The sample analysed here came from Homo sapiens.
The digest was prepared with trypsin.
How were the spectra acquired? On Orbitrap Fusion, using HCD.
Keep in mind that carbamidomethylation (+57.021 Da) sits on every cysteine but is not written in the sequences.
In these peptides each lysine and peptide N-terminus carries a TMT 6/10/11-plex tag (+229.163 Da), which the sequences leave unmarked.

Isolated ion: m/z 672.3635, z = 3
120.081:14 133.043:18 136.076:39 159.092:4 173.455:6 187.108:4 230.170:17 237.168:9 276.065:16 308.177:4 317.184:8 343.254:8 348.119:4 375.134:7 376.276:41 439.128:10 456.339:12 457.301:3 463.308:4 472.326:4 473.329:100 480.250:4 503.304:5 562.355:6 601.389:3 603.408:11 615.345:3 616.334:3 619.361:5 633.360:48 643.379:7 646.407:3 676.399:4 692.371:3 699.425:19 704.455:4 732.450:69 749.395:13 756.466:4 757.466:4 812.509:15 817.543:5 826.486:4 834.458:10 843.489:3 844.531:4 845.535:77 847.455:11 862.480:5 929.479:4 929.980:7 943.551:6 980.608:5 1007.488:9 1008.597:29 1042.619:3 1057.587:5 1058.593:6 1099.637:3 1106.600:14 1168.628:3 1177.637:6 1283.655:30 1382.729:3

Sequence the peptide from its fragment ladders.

For precursor m/z 672.3635 and charge 3+: neutral mass 2014.069 Da.

y series read C-terminus first; origin at water plus a proton (19.018):
y1 376.276: +357.258 = K(+229.16)
y2 473.329: +97.053 = P
y3 633.360: +160.031 = C(+57.02)
y5 847.455: +214.095 = a gap consistent with D + V
y6 1007.488: +160.033 = C(+57.02)
Subtract the last y ion from the whole peptide (MH+): 1007.59 = a gap, not read here

b series, N-terminal residue first, counted from a proton (1.007):
b1 343.254: +342.247 = L/I with the terminal +229.16
b2 456.339: +113.085 = L/I
b3 603.408: +147.069 = F
b4 732.450: +129.042 = E
b5 845.535: +113.085 = L/I
b6 1008.597: +163.062 = Y
b7 1168.628: +160.031 = C(+57.02)
b8 1283.655: +115.027 = D
b9 1382.729: +99.074 = V
Remainder from the last b ion to MH+ minus water: 614.34 = a gap, not read here

Peptide: LIFELYCDVCPK | calculated mass: 2014.067 Da. Note that the steps do not separate L from I.

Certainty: very strong
Fragment annotation:
immonium F: 120.081
immonium C(cam): 133.043
immonium Y: 136.076
whole tag: 230.170
y2++: 237.168
internal-CD: 276.065
y3++: 317.184
b1: 343.254
internal-CDV: 375.134
y1: 376.276
internal-YCD: 439.128
b2: 456.339
y2: 473.329
b3: 603.408
y3-H2O: 615.345
y3-NH3: 616.334
y3: 633.360
a4: 704.455
b4: 732.450
a5: 817.543
b5: 845.535
y5: 847.455
a6: 980.608
y6: 1007.488
b6: 1008.597
b7: 1168.628
b8: 1283.655
b9: 1382.729
Likely interfering peptide: ATTPVIMVGPGTGVAPFIGFIQER (4+, m/z 672.63): b3 503.304, y5 692.371, b5 699.425, y6 749.395, b6 812.509, y7 862.480, b7 943.551, b8 1042.619, b9 1099.637, y9 1106.600, y10 1177.637